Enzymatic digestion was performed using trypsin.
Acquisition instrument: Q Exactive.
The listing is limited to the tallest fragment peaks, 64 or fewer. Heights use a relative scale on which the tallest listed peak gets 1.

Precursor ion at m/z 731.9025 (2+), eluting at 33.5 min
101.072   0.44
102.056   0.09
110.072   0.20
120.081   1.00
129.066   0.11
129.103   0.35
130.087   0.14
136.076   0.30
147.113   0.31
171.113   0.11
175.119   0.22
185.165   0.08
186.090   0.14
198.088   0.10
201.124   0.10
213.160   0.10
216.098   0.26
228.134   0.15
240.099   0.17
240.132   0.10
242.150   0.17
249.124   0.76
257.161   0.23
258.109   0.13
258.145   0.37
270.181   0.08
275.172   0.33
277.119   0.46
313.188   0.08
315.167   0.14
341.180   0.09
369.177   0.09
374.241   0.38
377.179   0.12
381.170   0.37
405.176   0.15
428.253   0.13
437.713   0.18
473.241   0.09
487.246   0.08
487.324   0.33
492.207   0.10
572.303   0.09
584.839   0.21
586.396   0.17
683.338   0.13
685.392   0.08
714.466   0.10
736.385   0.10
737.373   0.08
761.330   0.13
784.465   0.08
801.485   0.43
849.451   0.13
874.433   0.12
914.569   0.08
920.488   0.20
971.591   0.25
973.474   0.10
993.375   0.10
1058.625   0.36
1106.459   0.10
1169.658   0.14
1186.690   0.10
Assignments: y1 = 147.113 | y2 = 275.172 | y3 = 374.241 | y4 = 487.324 | y5 = 586.396 | y7 = 801.485 | y8 = 914.569 | y9 = 971.591 | y10 = 1058.625 | y11 = 1186.690 | b2 = 277.119 | b3 = 405.176 | b4 = 492.207 | y1-H2O = 129.103 | y1-NH3 = 130.087 | y2-H2O = 257.161 | y2-NH3 = 258.145 | y7-NH3 = 784.465 | y11-NH3 = 1169.658 | y11-H2O++ = 584.839 | a2 = 249.124 | a3 = 377.179 | internal GL = 171.113 | internal VL-CO = 185.165 | internal QS-H2O = 198.088 | internal LS = 201.124 | internal VL = 213.160 | internal QS = 216.098 | internal QV = 228.134 | internal EQ-H2O = 240.099 | internal EQ = 258.109 | internal SQV = 315.167 | internal LSQV = 428.253 | Imm-Q = 101.072 | Imm-E = 102.056 | Imm-F = 120.081
Call: FEQSGLSQVLVQK
Confidence: high, 99%
Other candidates: none close
Mods: none
Mass error: +5.3 ppm
Intensity explained: 70%
Bonds covered: 10 of 12
Observed mass: 1461.790 Da